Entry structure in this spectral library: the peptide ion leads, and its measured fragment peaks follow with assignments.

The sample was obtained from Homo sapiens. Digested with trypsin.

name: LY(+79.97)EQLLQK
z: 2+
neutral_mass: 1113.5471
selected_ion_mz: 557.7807
masses: [275.174, 307.619, 354.167, 357.118, 388.193, 389.262, 438.236, 457.285, 457.747, 459.170, 467.266, 468.150, 502.345, 596.214, 602.332, 602.351, 614.226, 614.237, 615.218, 627.244, 629.397, 673.398, 687.406, 727.313, 740.461, 741.418, 751.307, 758.433, 758.465, 759.499, 768.423, 786.475, 787.472, 789.283, 837.037, 839.380, 948.424, 984.456, 1001.467, 1001.496]
heights: [0.43, 0.56, 0.30, 0.42, 0.42, 0.39, 0.29, 0.26, 0.47, 0.44, 0.36, 0.21, 0.39, 0.28, 0.24, 0.19, 0.80, 0.18, 0.30, 0.32, 0.34, 0.34, 0.21, 0.26, 0.30, 0.35, 0.49, 0.21, 0.31, 0.34, 0.20, 0.44, 0.45, 0.22, 0.21, 0.24, 0.45, 0.21, 1.00, 0.30]
annotation: ["y2", null, null, "b2", null, null, null, null, null, null, null, "b3-H2O", null, "b4-H2O", null, null, "b4", null, null, null, "y5", null, null, "b5", null, "y6-NH3", null, "y6", null, null, null, null, null, null, null, null, null, "y7-NH3", "y7", null]
How sure: 99%